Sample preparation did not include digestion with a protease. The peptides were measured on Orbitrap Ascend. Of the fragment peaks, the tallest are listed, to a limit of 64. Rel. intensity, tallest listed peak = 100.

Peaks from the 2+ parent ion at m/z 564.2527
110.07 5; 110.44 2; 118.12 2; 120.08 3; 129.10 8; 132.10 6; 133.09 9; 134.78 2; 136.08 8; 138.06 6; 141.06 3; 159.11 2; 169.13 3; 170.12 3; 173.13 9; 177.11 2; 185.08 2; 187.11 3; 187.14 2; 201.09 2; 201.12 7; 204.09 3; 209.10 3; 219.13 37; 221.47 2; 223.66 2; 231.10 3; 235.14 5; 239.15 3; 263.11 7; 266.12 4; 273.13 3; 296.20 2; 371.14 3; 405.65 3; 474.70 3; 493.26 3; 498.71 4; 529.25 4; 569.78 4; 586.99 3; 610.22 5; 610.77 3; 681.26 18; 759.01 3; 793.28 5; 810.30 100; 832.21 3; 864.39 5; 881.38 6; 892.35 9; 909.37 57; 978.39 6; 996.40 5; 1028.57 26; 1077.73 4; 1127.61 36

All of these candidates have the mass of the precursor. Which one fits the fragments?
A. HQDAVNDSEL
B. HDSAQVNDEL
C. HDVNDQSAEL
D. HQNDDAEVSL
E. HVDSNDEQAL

Candidate D, HQNDDAEVSL. Series b and y, matched ions: 4 for A, 3 for B, 3 for C, 10 for D and 3 for E.

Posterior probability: 99%
Peak assignments: 110.07: imm. H | 132.10: y1 | 159.11: int. VS-CO | 187.11: int. VS | 201.09: int. AE | 201.12: y2-H2O | 219.13: y2 | 266.12: b2 | 405.65: b7++ | 498.71: b9++ | 610.22: b5 | 681.26: b6 | 793.28: b7-NH3 | 810.30: b7 | 881.38: a8 | 909.37: b8 | 978.39: b9-H2O | 996.40: b9